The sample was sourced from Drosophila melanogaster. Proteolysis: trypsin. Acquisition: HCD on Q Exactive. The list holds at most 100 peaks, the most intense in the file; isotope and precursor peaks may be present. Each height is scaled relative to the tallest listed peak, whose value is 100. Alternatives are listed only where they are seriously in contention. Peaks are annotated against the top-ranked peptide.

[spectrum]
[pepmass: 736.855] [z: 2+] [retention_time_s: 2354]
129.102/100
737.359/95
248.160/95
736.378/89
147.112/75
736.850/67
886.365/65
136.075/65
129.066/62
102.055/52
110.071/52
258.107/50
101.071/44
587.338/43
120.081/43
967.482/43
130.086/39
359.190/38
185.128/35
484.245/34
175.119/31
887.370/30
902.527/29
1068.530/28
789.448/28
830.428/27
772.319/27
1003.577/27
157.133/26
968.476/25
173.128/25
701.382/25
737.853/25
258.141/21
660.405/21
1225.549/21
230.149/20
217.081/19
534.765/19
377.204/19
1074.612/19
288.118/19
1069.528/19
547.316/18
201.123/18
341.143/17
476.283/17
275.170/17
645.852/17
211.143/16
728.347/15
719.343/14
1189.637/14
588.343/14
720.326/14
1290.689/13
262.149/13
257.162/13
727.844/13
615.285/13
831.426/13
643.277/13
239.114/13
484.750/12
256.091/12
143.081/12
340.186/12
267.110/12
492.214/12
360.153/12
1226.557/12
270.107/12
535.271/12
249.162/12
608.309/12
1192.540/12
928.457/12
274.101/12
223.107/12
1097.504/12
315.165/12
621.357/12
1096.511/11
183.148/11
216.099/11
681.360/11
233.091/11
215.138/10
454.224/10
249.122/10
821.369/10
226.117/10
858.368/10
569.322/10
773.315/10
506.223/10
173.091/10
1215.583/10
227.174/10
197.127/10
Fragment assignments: 147.112 (y1+ +K), 248.160 (y2+ +T), 377.204 (y3+ +E), 587.338 (y5+ +PL), 701.382 (y6+ +N), 830.428 (y7+ +E), 967.482 (y8+ +H), 484.245 (y8++), 1068.530 (y9+ +T), 534.765 (y9++), 1215.583 (y10+ +F), 608.309 (y10++), 129.066 (b2+ +GA), 258.107 (b3+ +E), 506.223 (b5+ +FT), 643.277 (b6+ +H), 772.319 (b7+ +E), 886.365 (b8+ +N), 492.214 (b9++ +P), 1096.511 (b10+ +L), 1225.549 (b11+ +E), 129.102 (y1-H2O+), 130.086 (y1-NH3+), 230.149 (y2-H2O+), 359.190 (y3-H2O+), 569.322 (y5-H2O+), 101.071 (a2+), 615.285 (a6+), 858.368 (a8+), 727.844 (precursor-H2O++), 728.347 (precursor-NH3++), 736.850 (precursor++), 183.148 (internal PL-CO), 211.143 (internal PL), 239.114 (internal TH), 249.122 (internal FT), 267.110 (internal HE), 340.186 (internal PLE), 341.143 (internal ENP), 102.055 (imm E), 110.071 (imm H), 120.081 (imm F), 249.162 (y2+ isotope), 484.750 (y8++ isotope), 535.271 (y9++ isotope), 588.343 (y5+ isotope), 737.359 (precursor++ isotope), 773.315 (b7+ isotope), 831.426 (y7+ isotope), 887.370 (b8+ isotope), 1069.528 (y9+ isotope), 1226.557 (b11+ isotope)
Possible sequences: {"GAEFTHENPLETK": "firm, 99%"}
Elemental formula: C64H97N17O23 | Explained intensity: 63% | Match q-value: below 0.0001